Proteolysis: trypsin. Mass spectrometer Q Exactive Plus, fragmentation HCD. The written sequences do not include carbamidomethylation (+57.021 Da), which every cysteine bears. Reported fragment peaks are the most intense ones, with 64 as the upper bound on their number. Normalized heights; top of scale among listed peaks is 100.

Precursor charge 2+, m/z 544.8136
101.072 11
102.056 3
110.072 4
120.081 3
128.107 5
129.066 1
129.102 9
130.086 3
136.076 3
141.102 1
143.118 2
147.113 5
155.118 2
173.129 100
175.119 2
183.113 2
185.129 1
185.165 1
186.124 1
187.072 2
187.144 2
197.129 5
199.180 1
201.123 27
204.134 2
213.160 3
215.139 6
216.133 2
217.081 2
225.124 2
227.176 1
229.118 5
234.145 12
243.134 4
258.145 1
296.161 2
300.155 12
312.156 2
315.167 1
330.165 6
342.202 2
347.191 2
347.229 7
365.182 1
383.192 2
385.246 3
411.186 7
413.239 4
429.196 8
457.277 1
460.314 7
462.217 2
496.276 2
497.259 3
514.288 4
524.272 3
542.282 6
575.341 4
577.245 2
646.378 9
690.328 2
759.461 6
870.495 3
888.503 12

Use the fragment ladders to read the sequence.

A precursor at m/z 544.8136 with charge 2+ means a neutral mass of 1087.613 Da.

y fragments, read from the C-terminus, starting with one water and one proton (19.018):
y1 147.113: +128.095 = K
y2 234.145: +87.032 = S
y3 347.229: +113.084 = L/I
y4 460.314: +113.085 = L/I
y5 575.341: +115.027 = D
y6 646.378: +71.037 = A
y7 759.461: +113.083 = L/I
y8 888.503: +129.042 = E
Difference between MH+ and the last y ion: 200.12 = tentatively L/I + S, or T + V, order unknown

b-ion series, N-terminus onward, starting at 1.007 (a proton):
b2 201.123: +200.116 = tentatively L/I + S, or T + V, order unknown
b3 330.165: +129.042 = E
b5 514.288: +184.123 = tentatively A + L/I, order unknown

Partial sequence: [200.116]ELADLLSK. L is written for L/I.

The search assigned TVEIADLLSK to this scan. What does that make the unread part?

TV accounts for the 200.116 gap (calc. 200.116).
Whole peptide: calculated 1087.612 Da, measured 1087.613.

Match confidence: 99%
Explained peaks: 147.113 y1, 234.145 y2, 347.229 y3, 460.314 y4, 575.341 y5, 646.378 y6, 759.461 y7, 888.503 y8, 201.123 b2, 330.165 b3, 514.288 b5, 129.102 y1-18, 130.086 y1-17, 216.133 y2-18, 870.495 y8-18, 183.113 b2-18, 312.156 b3-18, 496.276 b5-18, 173.129 a2, 185.129 internal-IA, 187.072 internal-AD, 199.180 internal-LL-28, 215.139 internal-EI-28, 225.124 internal-EI-18, 227.176 internal-LL, 229.118 internal-VE, 243.134 internal-EI, 300.155 internal-IAD, 342.202 internal-VEI, 413.239 internal-VEIA, 429.196 internal-EIAD, 102.056 imm. E